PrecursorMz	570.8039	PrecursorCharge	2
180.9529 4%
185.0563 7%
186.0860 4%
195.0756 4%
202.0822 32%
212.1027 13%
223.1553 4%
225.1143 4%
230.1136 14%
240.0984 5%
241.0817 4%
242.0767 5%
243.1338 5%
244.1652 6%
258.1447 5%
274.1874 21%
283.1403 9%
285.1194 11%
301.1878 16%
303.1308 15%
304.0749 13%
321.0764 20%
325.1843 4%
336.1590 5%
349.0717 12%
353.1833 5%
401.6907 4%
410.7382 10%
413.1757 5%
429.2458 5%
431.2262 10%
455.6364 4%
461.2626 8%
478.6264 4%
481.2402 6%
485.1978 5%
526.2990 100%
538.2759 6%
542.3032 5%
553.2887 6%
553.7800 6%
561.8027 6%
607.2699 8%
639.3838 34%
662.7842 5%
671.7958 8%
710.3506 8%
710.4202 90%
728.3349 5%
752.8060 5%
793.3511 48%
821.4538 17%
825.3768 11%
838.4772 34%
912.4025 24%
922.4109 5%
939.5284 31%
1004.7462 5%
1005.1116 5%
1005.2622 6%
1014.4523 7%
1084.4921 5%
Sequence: SNTQALPQGPK - 0.99
Mods: none; Molecular formula: C48H81N15O17; Monoisotopic mass: 1139.5935 Da; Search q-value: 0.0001; Observed mass: 1139.593 Da; Order not shown by the fragments: S1-N2, P10-K11
Matched peaks: 185.0563: b_2-NH3 | 186.0860: int(QG) | 202.0822: b_2 | 212.1027: int(TQ-H2O) | 230.1136: int(TQ) | 244.1652: y_2 | 283.1403: int(PQG) | 285.1194: b_3-H2O | 301.1878: y_3 | 303.1308: b_3 | 413.1757: b_4-H2O | 429.2458: y_4 | 461.2626: y_9-H2O 2+ | 485.1978: b_5-NH3 | 526.2990: y_5 | 561.8027: p-H2O 2+ | 639.3838: y_6 | 710.4202: y_7 | 821.4538: y_8-NH3 | 838.4772: y_8 | 939.5284: y_9

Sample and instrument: Sample source (organism): Saccharomyces cerevisiae. The study asks whether structural motifs in yeast nucleoporins drive co-translational assembly of nuclear pore subcomplexes. Quantitative mass spectrometry of StrepII-tagged Nsp1 pull-downs compared complex composition between Nup57 wild-type and Nup57 mutant strains (alpha-beta domain deletion and CCS1 chimeras with Nup82). Recorded for this sample: material: affinity pull-down eluate. Enzyme used for proteolysis: trypsin. The mass spectrometer used for acquisition was Orbitrap Fusion Lumos. Note that fragments of known charge are reported as if singly charged.